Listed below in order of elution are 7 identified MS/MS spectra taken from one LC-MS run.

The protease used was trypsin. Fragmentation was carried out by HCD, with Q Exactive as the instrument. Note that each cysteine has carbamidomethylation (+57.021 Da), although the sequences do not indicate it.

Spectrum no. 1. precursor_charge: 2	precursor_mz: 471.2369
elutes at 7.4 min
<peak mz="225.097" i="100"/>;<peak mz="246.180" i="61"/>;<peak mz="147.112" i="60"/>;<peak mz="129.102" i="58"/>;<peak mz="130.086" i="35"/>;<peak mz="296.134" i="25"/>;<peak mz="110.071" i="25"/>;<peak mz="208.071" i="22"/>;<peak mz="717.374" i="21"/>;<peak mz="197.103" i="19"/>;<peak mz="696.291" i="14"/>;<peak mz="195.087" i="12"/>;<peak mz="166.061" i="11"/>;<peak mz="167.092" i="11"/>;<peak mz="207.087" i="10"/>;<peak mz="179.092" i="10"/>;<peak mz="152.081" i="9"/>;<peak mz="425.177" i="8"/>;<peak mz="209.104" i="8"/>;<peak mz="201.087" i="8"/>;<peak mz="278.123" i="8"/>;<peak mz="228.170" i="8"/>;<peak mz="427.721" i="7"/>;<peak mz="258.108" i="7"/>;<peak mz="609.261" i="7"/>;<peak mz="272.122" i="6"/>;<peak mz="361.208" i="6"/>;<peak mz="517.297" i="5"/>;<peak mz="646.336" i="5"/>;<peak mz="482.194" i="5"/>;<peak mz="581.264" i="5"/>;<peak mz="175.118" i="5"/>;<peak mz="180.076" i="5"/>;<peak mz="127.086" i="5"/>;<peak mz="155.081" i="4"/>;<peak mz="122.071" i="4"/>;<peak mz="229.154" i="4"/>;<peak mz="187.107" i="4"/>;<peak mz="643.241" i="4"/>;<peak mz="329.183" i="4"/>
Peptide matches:
1) SHAEGVDVK: 99%
Mods: none | Formula: C39H64N12O15
Peaks accounted for:
| m/z | ion |
|---|---|
| 110.071 | imm H |
| 129.102 | y(1)-H2O |
| 130.086 | y(1)-NH3 |
| 147.112 | y(1) |
| 197.103 | a(2) |
| 201.087 | int. AE |
| 207.087 | b(2)-H2O |
| 209.104 | int. HA |
| 225.097 | b(2) |
| 228.170 | y(2)-H2O |
| 229.154 | y(2)-NH3 |
| 246.180 | y(2) |
| 258.108 | int. AEG |
| 272.122 | int. GVD |
| 278.123 | b(3)-H2O |
| 296.134 | b(3) |
| 361.208 | y(3) |
| 425.177 | b(4) |
| 427.721 | y(8)(2+) |
| 482.194 | b(5) |
| 517.297 | y(5) |
| 581.264 | b(6) |
| 646.336 | y(6) |
| 696.291 | b(7) |
| 717.374 | y(7) |

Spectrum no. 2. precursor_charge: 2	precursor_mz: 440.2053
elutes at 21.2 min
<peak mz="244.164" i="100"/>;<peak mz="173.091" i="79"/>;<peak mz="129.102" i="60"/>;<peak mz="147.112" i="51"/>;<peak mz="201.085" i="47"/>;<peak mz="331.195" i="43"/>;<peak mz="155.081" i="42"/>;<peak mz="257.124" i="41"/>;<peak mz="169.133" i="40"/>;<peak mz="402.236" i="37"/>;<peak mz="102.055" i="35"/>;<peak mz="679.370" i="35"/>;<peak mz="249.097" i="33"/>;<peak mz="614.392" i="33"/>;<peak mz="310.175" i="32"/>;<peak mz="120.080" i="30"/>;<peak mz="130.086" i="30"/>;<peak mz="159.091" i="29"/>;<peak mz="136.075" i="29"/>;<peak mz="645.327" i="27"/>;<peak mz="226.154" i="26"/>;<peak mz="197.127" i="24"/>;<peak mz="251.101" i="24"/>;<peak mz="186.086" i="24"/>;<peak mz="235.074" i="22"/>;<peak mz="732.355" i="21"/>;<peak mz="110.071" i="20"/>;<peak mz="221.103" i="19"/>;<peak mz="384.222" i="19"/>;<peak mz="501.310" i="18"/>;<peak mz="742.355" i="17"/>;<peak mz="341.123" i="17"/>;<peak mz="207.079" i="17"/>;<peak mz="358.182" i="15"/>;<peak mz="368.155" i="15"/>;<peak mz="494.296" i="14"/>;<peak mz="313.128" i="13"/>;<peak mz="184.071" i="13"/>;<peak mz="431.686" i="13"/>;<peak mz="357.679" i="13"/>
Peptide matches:
1) M[Oxidation]SGWASPK: 99%
Mods: oxidation on M1 | Formula: C38H58N10O12S | Protein: Aconitate hydratase, mitochondrial (DASC09_030410, A0AAV5QMB7)
Peaks accounted for:
| m/z | ion |
|---|---|
| 129.102 | y(1)-H2O |
| 130.086 | y(1)-NH3 |
| 147.112 | y(1) |
| 159.091 | imm W |
| 207.079 | a(2) |
| 226.154 | y(2)-H2O |
| 235.074 | b(2) |
| 244.164 | y(2) |
| 331.195 | y(3) |
| 357.679 | y(7)-H2O(2+) |
| 384.222 | y(4)-H2O |
| 402.236 | y(4) |
| 431.686 | precursor-NH3(2+) |
| 645.327 | y(6) |
| 732.355 | y(7) |

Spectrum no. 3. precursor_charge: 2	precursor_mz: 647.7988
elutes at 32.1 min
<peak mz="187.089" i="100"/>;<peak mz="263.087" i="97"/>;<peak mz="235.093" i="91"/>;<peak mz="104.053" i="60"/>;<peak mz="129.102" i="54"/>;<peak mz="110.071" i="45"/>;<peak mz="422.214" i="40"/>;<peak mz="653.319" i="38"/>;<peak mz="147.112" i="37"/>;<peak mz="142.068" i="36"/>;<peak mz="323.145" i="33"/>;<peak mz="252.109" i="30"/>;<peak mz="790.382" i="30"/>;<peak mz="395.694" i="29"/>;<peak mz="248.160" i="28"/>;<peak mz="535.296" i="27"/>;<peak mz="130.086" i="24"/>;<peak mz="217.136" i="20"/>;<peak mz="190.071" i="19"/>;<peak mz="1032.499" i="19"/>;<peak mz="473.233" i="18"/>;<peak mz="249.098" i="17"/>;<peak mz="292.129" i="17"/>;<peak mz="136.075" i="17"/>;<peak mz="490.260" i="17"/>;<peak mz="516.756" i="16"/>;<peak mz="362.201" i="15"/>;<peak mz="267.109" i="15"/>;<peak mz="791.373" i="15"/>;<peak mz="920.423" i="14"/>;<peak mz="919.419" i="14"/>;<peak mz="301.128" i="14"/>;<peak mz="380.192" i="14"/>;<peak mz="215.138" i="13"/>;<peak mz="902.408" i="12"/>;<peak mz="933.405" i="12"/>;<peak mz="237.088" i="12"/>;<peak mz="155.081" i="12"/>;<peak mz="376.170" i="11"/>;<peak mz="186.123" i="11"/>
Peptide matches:
1) MMLEHYQNTK: 99%
Mods: none | Formula: C55H87N15O17S2
Peaks accounted for:
| m/z | ion |
|---|---|
| 104.053 | imm M |
| 110.071 | imm H |
| 129.102 | y(1)-H2O |
| 130.086 | y(1)-NH3 |
| 136.075 | imm Y |
| 147.112 | y(1) |
| 235.093 | a(2) |
| 248.160 | y(2) |
| 249.098 | int. EH-H2O |
| 263.087 | b(2) |
| 267.109 | int. EH |
| 292.129 | int. YQ |
| 301.128 | int. HY |
| 362.201 | y(3) |
| 376.170 | b(3) |
| 380.192 | int. LEH |
| 395.694 | y(6)(2+) |
| 473.233 | y(4)-NH3 |
| 490.260 | y(4) |
| 516.756 | y(8)(2+) |
| 653.319 | y(5) |
| 790.382 | y(6) |
| 902.408 | y(7)-NH3 |
| 919.419 | y(7) |
| 920.423 | y(7) M+1 |
| 1032.499 | y(8) |

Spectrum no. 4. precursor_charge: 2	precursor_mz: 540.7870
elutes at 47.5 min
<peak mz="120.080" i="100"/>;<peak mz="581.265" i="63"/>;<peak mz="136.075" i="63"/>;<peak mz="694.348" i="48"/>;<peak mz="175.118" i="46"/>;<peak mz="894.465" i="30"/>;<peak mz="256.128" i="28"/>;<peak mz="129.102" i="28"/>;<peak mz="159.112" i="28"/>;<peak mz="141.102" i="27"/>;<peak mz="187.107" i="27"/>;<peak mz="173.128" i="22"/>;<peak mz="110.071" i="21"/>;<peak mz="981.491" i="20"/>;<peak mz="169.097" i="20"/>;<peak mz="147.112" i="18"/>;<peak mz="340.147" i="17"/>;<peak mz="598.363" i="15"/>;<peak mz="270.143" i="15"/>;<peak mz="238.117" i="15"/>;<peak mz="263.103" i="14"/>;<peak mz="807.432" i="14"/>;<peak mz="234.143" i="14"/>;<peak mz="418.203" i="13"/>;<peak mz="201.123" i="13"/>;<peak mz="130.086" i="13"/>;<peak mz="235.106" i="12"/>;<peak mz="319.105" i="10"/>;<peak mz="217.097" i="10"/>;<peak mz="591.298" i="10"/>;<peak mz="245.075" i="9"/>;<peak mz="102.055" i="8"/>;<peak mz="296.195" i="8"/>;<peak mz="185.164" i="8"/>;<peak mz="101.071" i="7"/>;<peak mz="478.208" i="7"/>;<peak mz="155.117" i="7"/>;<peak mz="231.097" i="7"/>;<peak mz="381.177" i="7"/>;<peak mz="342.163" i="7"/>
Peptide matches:
1) VSSLIYQDR: 99%
Mods: none | Formula: C47H77N13O16
Peaks accounted for:
| m/z | ion |
|---|---|
| 101.071 | imm Q |
| 136.075 | imm Y |
| 159.112 | a(2) |
| 169.097 | b(2)-H2O |
| 173.128 | int. SL-CO |
| 175.118 | y(1) |
| 187.107 | b(2) |
| 201.123 | int. SL |
| 256.128 | b(3)-H2O |
| 418.203 | y(3) |
| 581.265 | y(4) |
| 694.348 | y(5) |
| 807.432 | y(6) |
| 894.465 | y(7) |
| 981.491 | y(8) |

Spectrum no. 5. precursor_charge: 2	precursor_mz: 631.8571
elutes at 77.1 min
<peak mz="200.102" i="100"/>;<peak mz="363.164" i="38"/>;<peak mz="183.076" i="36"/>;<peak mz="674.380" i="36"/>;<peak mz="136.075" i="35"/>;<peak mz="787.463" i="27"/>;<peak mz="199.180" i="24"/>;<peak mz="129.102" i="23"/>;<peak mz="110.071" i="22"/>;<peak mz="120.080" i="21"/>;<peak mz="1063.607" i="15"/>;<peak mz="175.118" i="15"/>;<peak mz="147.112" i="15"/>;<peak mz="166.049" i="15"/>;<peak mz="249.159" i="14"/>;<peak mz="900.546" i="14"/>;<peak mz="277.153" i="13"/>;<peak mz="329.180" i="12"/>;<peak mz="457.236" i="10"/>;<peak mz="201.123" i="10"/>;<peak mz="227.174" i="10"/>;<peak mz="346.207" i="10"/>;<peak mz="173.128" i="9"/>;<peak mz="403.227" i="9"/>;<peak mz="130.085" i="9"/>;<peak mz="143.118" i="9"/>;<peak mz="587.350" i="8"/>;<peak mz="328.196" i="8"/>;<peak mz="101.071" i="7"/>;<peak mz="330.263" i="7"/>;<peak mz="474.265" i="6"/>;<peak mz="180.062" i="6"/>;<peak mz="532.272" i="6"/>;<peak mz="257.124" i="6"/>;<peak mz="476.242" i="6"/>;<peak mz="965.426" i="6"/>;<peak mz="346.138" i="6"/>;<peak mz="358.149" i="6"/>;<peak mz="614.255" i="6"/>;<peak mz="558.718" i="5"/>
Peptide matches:
1) AQYLISLQQAK: 99%
Mods: none | Formula: C57H95N15O17
Peaks accounted for:
| m/z | ion |
|---|---|
| 101.071 | imm Q |
| 129.102 | y(1)-H2O |
| 130.085 | y(1)-NH3 |
| 136.075 | imm Y |
| 147.112 | y(1) |
| 183.076 | b(2)-NH3 |
| 199.180 | int. LI-CO |
| 200.102 | b(2) |
| 201.123 | y(2)-NH3 |
| 227.174 | int. LI |
| 249.159 | int. YL-CO |
| 257.124 | int. QQ |
| 277.153 | int. YL |
| 328.196 | y(3)-H2O |
| 329.180 | y(3)-NH3 |
| 346.138 | b(3)-NH3 |
| 346.207 | y(3) |
| 363.164 | b(3) |
| 457.236 | y(4)-NH3 |
| 474.265 | y(4) |
| 587.350 | y(5) |
| 674.380 | y(6) |
| 787.463 | y(7) |
| 900.546 | y(8) |
| 1063.607 | y(9) |

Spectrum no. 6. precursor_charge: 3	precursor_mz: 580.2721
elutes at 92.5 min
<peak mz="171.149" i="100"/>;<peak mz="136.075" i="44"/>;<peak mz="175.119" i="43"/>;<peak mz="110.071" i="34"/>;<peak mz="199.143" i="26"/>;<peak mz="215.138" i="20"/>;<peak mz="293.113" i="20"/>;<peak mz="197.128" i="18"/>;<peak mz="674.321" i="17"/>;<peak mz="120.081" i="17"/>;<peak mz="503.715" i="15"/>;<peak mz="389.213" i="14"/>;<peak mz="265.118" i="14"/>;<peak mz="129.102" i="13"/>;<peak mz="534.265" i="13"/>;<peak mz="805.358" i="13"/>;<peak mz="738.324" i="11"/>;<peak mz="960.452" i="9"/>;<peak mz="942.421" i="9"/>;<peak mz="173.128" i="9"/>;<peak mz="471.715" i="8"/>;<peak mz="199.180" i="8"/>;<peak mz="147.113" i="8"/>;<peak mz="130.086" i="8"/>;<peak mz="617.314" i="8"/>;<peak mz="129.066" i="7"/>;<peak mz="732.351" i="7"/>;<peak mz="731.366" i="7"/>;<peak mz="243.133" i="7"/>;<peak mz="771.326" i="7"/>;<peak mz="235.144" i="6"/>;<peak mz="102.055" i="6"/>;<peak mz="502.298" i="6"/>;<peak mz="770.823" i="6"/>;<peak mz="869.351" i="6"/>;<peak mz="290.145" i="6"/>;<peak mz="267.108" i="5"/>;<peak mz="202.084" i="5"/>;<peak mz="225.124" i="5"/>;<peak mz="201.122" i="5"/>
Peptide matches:
1) VVYELEHMGM[Oxidation]PFDR: 95%
Mods: oxidation on M10 | Formula: C77H115N19O23S2
Peaks accounted for:
| m/z | ion |
|---|---|
| 102.055 | imm E |
| 110.071 | imm H |
| 120.081 | imm F |
| 136.075 | imm Y |
| 171.149 | a(2) |
| 175.119 | y(1) |
| 199.143 | b(2) |
| 215.138 | int. EL-CO |
| 225.124 | int. EL-H2O |
| 243.133 | int. EL |
| 265.118 | int. YE-CO |
| 267.108 | int. EH |
| 290.145 | y(2) |
| 293.113 | int. YE |
| 471.715 | y(8)-CH4SO(2+) |
| 503.715 | y(8)(2+) |
| 534.265 | y(4) |
| 674.321 | y(6)-CH4SO |
| 738.324 | y(6) |
| 770.823 | y(12)(2+) |
| 771.326 | y(12)(2+) M+1 |
| 805.358 | y(7)-CH4SO |
| 869.351 | y(7) |
| 942.421 | y(8)-CH4SO |

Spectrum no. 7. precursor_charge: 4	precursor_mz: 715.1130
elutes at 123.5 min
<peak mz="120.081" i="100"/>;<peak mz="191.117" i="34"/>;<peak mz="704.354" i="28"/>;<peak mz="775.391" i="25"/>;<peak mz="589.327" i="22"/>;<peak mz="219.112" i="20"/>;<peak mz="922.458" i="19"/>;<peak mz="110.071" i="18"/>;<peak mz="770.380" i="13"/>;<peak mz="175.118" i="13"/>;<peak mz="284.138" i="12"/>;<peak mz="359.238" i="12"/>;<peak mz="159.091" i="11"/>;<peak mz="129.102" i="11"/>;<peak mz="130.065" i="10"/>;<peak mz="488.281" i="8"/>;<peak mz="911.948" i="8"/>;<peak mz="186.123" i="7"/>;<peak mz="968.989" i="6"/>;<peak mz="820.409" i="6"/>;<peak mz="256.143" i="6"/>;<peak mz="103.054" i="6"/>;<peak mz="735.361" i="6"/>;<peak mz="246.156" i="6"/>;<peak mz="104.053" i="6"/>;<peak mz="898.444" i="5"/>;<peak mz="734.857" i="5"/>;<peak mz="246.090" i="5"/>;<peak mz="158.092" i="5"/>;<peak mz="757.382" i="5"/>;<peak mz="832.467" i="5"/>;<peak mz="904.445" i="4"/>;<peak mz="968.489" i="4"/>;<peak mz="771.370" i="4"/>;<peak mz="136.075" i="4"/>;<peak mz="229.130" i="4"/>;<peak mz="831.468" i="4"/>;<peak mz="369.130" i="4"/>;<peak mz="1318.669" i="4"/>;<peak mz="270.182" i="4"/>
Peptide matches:
1) AFMNAGKPVAAICHAPWIFADTEIAR: 90%
Mods: only the fixed ones | Formula: C130H197N35O34S2
Peaks accounted for:
| m/z | ion |
|---|---|
| 104.053 | imm M |
| 110.071 | imm H |
| 120.081 | imm F |
| 158.092 | y(1)-NH3 |
| 159.091 | imm W |
| 175.118 | y(1) |
| 186.123 | int. GK |
| 191.117 | a(2) |
| 219.112 | b(2) |
| 229.130 | y(2)-NH3 |
| 246.090 | int. MN |
| 246.156 | y(2) |
| 256.143 | int. PW-CO |
| 284.138 | int. PW |
| 359.238 | y(3) |
| 369.130 | int. CHA |
| 488.281 | y(4) |
| 589.327 | y(5) |
| 704.354 | y(6) |
| 734.857 | b(14)(2+) |
| 735.361 | b(14)(2+) M+1 |
| 757.382 | y(7)-H2O |
| 770.380 | b(15)(2+) |
| 775.391 | y(7) |
| 904.445 | y(8)-H2O |
| 911.948 | b(17)(2+) |
| 922.458 | y(8) |
| 968.489 | b(18)(2+) |
| 968.989 | b(18)(2+) M+1 |
| 1318.669 | y(11) |